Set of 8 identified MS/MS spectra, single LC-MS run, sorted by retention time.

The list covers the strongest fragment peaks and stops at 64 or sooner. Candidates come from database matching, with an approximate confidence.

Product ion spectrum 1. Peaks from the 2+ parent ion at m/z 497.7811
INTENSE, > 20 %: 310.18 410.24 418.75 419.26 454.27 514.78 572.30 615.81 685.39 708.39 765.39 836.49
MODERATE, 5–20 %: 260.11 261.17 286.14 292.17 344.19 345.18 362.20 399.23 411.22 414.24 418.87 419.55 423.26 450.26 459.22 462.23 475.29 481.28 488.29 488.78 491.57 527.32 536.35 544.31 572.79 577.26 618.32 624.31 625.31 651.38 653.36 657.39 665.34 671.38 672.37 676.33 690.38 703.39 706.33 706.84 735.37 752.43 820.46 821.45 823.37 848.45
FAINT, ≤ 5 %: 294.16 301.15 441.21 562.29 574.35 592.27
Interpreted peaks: {"310.18": "y2 +YK", "423.26": "y3 +I", "536.35": "y4 +I", "651.38": "y5 +D", "708.39": "y6 +G", "836.49": "y7 +K", "418.75": "y7²⁺", "454.27": "y8²⁺ +A", "344.19": "b4", "459.22": "b5 +D", "572.30": "b6 +I", "685.39": "b7 +I", "848.45": "b8 +Y", "292.17": "y2-H2O", "690.38": "y6-H2O", "410.24": "y7-NH3²⁺", "441.21": "b5-H2O", "544.31": "a6", "657.39": "a7", "820.46": "a8", "286.14": "int(GDI)", "301.15": "int(KGD)", "399.23": "int(GDII)", "414.24": "int(KGDI)"}
Sequences that fit:
  SAKGDIIYK: 0.99

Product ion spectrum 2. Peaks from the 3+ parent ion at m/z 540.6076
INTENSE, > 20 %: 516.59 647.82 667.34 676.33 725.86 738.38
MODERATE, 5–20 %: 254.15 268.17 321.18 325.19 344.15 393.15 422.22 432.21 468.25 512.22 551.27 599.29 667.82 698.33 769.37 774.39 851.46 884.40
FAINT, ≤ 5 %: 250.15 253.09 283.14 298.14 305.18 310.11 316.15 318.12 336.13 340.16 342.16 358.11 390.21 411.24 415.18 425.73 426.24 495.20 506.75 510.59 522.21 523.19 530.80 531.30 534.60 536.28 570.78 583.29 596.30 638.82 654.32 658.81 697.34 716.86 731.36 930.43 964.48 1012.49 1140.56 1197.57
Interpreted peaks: {"321.18": "y3 +SSK", "422.22": "y4 +T", "551.27": "y5 +E", "698.33": "y6 +F", "769.37": "y7 +A", "884.40": "y8 +D", "1012.49": "y9 +K", "506.75": "y9²⁺", "1140.56": "y11 +GA", "570.78": "y11²⁺", "647.82": "y13²⁺ +PG", "676.33": "y14²⁺ +G", "725.86": "y15²⁺ +V", "774.39": "y16²⁺ +P", "516.59": "y16³⁺", "268.17": "b3 +APV", "325.19": "b4 +G", "536.28": "b7 +PGG", "425.73": "b10²⁺ +AKD", "638.82": "y13-H2O²⁺", "667.82": "y14-NH3²⁺", "716.86": "y15-H2O²⁺", "250.15": "b3-H2O", "534.60": "precursor-NH3³⁺", "254.15": "int(PVG)", "283.14": "int(PGGA)", "411.24": "int(PGGAK)"}
Sequences that fit:
  APVGPGGAKDAFETSSK as its M+1 isotope: 0.99

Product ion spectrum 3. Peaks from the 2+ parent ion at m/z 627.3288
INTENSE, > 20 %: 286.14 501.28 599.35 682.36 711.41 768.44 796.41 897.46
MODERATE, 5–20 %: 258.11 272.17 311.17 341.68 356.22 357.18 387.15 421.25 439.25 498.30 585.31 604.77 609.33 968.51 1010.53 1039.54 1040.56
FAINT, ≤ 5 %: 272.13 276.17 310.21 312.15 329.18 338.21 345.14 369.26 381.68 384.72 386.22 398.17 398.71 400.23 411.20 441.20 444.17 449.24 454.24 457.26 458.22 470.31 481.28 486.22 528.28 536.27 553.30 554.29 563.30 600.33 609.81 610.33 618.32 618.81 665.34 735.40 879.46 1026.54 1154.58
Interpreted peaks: {"276.17": "y2 +TR", "501.28": "y4 +PQ", "711.41": "y6 +PL", "356.22": "y6²⁺", "768.44": "y7 +G", "384.72": "y7²⁺", "897.46": "y8 +E", "449.24": "y8²⁺", "968.51": "y9 +A", "1039.54": "y10 +A", "1154.58": "y11 +D", "286.14": "b3 +VDA", "357.18": "b4 +A", "486.22": "b5 +E", "386.22": "y3-H2O", "879.46": "y8-H2O", "329.18": "a4", "458.22": "a5", "618.32": "precursor-H2O²⁺", "618.81": "precursor-NH3²⁺", "258.11": "int(DAA)", "387.15": "int(DAAE)"}
Sequences that fit:
  VDAAEGPLPQTR: 0.99

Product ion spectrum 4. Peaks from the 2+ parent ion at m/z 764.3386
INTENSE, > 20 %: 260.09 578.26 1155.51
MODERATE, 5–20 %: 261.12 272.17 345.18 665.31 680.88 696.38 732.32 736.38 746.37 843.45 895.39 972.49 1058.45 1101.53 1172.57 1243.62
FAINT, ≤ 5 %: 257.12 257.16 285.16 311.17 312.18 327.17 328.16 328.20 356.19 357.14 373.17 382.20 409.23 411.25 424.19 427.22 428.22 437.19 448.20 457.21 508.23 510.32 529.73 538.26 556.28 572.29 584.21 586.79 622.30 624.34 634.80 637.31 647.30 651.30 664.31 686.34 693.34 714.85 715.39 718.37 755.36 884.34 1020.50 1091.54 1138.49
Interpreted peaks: {"272.17": "y2 +PR", "409.23": "y3 +H", "572.29": "y4 +Y", "732.32": "y5 +C[+57.0215]", "895.39": "y6 +Y", "448.20": "y6²⁺", "1058.45": "y7 +Y", "529.73": "y7²⁺", "1155.51": "y8 +P", "578.26": "y8²⁺", "634.80": "y9²⁺ +I", "260.09": "b3 +GSD", "373.17": "b4 +I", "1138.49": "y8-NH3", "345.18": "a4", "261.12": "int(PY)", "424.19": "int(PYY)", "584.21": "int(PYYC[+57.0215])", "884.34": "int(PYYC[+57.0215]YH)"}
Sequences that fit:
  GSDIPYYC[+57.0215]YHPR: 0.99

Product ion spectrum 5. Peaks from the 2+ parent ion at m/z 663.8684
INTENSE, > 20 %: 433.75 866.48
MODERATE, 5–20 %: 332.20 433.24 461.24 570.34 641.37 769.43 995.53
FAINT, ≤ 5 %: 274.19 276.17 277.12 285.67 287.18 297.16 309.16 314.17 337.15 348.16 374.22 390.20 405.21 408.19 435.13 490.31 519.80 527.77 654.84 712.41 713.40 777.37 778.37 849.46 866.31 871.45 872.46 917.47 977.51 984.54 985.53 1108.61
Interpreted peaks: {"374.22": "y3 +QAR", "570.34": "y5 +PV", "641.37": "y6 +A", "712.41": "y7 +A", "769.43": "y8 +G", "866.48": "y9 +P", "433.75": "y9²⁺", "995.53": "y10 +E", "1108.61": "y11 +L", "332.20": "b3 +FAL", "461.24": "b4 +E", "849.46": "y9-NH3", "977.51": "y10-H2O", "433.24": "a4", "297.16": "int(PGAA)", "314.17": "int(ALE)"}
Sequences that fit:
  FALEPGAAPVQAR: 0.90

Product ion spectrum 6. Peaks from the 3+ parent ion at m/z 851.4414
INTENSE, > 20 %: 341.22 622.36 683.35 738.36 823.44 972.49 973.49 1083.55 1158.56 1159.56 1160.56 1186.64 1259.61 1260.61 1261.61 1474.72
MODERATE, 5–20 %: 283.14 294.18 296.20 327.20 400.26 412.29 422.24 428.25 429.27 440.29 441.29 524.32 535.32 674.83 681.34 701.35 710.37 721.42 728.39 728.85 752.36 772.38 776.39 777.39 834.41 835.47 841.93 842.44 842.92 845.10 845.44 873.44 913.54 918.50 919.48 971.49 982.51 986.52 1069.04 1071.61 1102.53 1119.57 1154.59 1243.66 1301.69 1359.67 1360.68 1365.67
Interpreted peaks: {"294.18": "y2 +FK", "422.24": "y3 +Q", "535.32": "y4 +L", "622.36": "y5 +S", "721.42": "y6 +V", "835.47": "y7 +N", "982.51": "y8 +M[+15.9949]", "1083.55": "y9 +T", "1154.59": "y10 +A", "1365.67": "y12 +PN", "683.35": "y12²⁺", "776.39": "y14²⁺ +AD", "1069.04": "y20²⁺", "1119.57": "y21²⁺ +T", "913.54": "b9", "1071.61": "b11 +SA", "1186.64": "b12 +D", "918.50": "y8-CH4SO", "1301.69": "y12-CH4SO", "674.83": "y12-NH3²⁺", "296.20": "b3-H2O", "845.10": "precursor-H2O³⁺", "845.44": "precursor-NH3³⁺", "283.14": "int(PNA)", "400.26": "int(KLSA)", "428.25": "int(ADKL)"}
Sequences that fit:
  VTLTAADKLSADPNATM[+15.9949]NVSLQFK as its M+1 isotope: 0.99

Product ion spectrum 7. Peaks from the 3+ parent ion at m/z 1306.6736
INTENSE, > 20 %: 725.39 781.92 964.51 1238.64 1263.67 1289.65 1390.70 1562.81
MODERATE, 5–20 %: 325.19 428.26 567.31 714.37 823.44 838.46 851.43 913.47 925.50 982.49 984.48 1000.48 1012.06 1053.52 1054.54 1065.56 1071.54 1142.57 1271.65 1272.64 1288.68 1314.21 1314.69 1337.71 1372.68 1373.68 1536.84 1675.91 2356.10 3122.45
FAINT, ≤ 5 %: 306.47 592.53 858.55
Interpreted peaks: {"428.26": "y4", "725.39": "y7 +PAE", "838.46": "y8 +L", "925.50": "y9 +S", "1054.54": "y10 +E", "1238.64": "y12 +PS", "1337.71": "y13 +V", "1562.81": "y15 +PQ", "781.92": "y15²⁺", "1675.91": "y16 +L", "1263.67": "y26²⁺", "1314.21": "y27²⁺ +T", "714.37": "b7", "913.47": "b9 +AQ", "1000.48": "b10 +S", "1071.54": "b11 +A", "1142.57": "b12 +A", "1289.65": "b13 +F", "1390.70": "b14 +T", "1065.56": "y22-H2O²⁺", "567.31": "b6-H2O", "982.49": "b10-H2O", "1053.52": "b11-H2O", "1271.65": "b13-H2O", "1372.68": "b14-H2O", "1373.68": "b14-NH3", "325.19": "int(PQV)"}
Sequences that fit:
  EAISLAEAQSAAFTPPALTEGGGALPQVPSESLPAEGPVR as its M+2 isotope: 0.90

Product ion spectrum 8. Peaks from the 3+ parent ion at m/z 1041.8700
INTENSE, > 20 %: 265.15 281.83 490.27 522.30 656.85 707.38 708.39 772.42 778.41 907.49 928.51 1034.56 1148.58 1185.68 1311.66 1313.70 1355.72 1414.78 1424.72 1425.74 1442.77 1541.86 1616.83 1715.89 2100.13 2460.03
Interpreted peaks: {"522.30": "y4", "707.38": "y6 +AN", "778.41": "y7 +A", "1148.58": "y10 +NQQ", "1311.66": "y11 +Y", "1424.72": "y12 +I", "490.27": "b4", "928.51": "b8", "708.39": "y6+i"}
Sequences that fit:
  IQFTPDLLPADVVGTMIYNQQAANFTVR as its M+1 isotope: 0.90

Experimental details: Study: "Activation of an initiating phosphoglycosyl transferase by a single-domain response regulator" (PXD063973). Sample species: Myxococcus xanthus DK 1622. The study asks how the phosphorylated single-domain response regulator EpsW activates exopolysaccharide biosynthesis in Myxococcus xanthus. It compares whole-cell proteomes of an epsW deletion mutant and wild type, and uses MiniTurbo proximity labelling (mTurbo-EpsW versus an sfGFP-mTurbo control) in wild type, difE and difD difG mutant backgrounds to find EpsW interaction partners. Cells grown exponentially in 1% CTT broth; whole-cell SLS lysis, trypsin digest and DIA, or biotin labelling, streptavidin pull-down and on-bead digest with DDA; nanoLC C18, Orbitrap Exploris 480, HCD. The sample: strain: DK1622 background; material: cells. Digestion of the proteins employed trypsin. MS/MS on Orbitrap Exploris 480, fragmentation by HCD.